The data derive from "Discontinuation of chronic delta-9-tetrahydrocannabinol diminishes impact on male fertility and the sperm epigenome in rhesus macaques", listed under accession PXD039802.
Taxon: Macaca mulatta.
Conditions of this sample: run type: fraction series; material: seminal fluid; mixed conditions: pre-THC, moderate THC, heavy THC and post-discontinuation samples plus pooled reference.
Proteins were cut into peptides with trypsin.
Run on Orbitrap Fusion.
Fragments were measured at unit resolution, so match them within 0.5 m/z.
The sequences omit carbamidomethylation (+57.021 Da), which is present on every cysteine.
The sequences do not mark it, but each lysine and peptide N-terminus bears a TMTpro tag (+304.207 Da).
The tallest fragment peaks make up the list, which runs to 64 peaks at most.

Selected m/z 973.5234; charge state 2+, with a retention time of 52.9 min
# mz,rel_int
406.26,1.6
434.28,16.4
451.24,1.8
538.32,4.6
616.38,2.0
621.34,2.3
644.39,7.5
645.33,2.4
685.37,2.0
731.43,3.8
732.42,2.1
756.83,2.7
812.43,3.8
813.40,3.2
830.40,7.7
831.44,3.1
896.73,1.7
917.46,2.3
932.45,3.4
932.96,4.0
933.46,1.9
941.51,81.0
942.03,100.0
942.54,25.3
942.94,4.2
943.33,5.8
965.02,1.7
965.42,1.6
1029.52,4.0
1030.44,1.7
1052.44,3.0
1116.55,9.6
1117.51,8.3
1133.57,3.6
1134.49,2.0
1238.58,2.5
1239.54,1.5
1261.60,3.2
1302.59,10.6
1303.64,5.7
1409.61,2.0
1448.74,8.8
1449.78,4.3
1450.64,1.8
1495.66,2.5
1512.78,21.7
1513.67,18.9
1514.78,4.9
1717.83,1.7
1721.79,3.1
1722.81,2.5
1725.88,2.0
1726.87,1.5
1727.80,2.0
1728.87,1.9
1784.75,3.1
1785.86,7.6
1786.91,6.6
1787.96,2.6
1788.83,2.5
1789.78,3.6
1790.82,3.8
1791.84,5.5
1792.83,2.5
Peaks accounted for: 451.24: y1 +K; 538.32: y2 +S; 685.37: y3 +M[Oxidation]; 813.40: y4 +Q; 1029.52: y6 +SE; 1116.55: y7 +S; 1302.59: y9 +SV; 1512.78: y11 +PI; 756.83: y11^2+; 434.28: b1 +E; 644.39: b3 +PI; 731.43: b4 +S; 830.40: b5 +V; 917.46: b6 +S; 1133.57: b8 +SE; 1261.60: b9 +Q; 1495.66: b11 +M[Oxidation]S; 812.43: b5-H2O; 406.26: a1; 616.38: a3; 645.33: b3 13C; 732.42: b4 13C; 831.44: b5 13C; 1030.44: y6 13C; 1117.51: y7 13C; 1134.49: b8 13C; 1303.64: y9 13C; 1513.67: y11 13C
First choice: EPISVSSEQM[Oxidation]SK (secure)
Formula: C70[13C]14H142N16[15N]4O29S | Mass error: -0.0 ppm | Cleavages seen: 9 of 11 | Precursor neutral mass: 1945.032 Da